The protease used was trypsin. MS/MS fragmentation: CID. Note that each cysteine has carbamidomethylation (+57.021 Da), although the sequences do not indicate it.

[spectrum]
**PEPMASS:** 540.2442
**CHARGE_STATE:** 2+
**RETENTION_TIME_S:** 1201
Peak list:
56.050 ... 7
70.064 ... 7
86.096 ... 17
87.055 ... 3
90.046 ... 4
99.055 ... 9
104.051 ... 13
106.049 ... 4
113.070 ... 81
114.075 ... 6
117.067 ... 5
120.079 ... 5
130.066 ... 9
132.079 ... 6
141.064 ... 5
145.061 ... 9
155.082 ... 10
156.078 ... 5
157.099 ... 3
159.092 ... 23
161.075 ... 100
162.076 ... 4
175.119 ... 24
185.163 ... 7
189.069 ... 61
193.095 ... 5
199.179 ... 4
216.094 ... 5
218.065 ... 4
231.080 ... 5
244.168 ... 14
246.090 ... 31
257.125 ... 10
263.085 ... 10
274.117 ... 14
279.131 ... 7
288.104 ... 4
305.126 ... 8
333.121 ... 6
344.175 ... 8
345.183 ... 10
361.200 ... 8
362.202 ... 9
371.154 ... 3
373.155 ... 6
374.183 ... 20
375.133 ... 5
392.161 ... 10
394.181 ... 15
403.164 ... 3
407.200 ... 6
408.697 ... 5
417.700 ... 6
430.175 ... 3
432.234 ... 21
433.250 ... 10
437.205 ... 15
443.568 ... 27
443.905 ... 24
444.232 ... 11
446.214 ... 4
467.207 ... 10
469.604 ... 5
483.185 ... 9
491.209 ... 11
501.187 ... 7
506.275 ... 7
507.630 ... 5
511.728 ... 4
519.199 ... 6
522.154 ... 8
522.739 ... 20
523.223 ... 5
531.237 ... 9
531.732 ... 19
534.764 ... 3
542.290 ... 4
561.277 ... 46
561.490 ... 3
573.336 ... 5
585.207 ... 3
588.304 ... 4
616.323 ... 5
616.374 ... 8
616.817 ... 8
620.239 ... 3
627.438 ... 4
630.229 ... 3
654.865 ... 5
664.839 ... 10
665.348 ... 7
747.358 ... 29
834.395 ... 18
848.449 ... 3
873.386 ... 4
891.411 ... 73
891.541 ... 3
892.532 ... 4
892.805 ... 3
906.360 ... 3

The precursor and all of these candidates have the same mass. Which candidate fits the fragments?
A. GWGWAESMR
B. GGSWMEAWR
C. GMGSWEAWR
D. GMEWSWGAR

C
The matched b and y ions number 2 for A, 6 for B, 15 for C and 5 for D.

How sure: firm, 99%
Assignments: 104.051 imm(M) | 117.067 internal GS-28 | 145.061 internal GS | 159.092 imm(W) | 161.075 a2 | 175.119 y1 | 189.069 b2 | 246.090 b3 | 274.117 internal SW | 305.126 a4 | 333.121 b4 | 344.175 y2-17 | 361.200 y2 | 374.183 y5^2+ | 403.164 internal SWE | 408.697 y6-18^2+ | 417.700 y6^2+ | 432.234 y3 | 437.205 y7-18^2+ | 446.214 y7^2+ | 491.209 a5 | 501.187 b5-18 | 511.728 y8^2+ | 519.199 b5 | 531.237 precursor-18^2+ | 531.732 precursor-17^2+ | 561.277 y4 | 630.229 b6-18 | 747.358 y5 | 834.395 y6 | 873.386 y7-18 | 891.411 y7